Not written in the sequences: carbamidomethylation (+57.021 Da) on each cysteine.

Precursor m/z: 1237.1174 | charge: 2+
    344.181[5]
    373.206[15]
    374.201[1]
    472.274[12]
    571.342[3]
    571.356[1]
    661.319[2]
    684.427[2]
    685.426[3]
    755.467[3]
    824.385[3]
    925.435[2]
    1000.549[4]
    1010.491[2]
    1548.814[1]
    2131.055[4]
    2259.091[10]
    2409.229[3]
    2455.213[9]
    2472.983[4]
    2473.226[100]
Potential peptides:
1. TIEIGM[+15.9949]YTGYNTLNMALVVPEK: near certain, 99%
Modified residues: oxidation on M6; Formula: C110H177N25O35S2; Theoretical neutral mass: 2472.2280 Da; Error: -3.1 ppm; Backbone bonds with an ion: 11 of 21; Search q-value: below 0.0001; Neutral mass: 2472.220 Da; Residues whose order the peaks leave open: T1-I2, I4-M6, G9-L13, N14-M15, P20-K22
Assigned peaks: b3 at 344.181, y3 at 373.206, y4 at 472.274, y5 at 571.342, b6 at 661.319, y6 at 684.427, y7 at 755.467, b7 at 824.385, b8 at 925.435, y9 at 1000.549, y14 at 1548.814, y20 at 2259.091, prec at 2473.226

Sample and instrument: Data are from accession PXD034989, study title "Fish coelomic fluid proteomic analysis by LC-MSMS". Proteolysis was carried out with trypsin. The mass spectrometer was timsTOF Pro.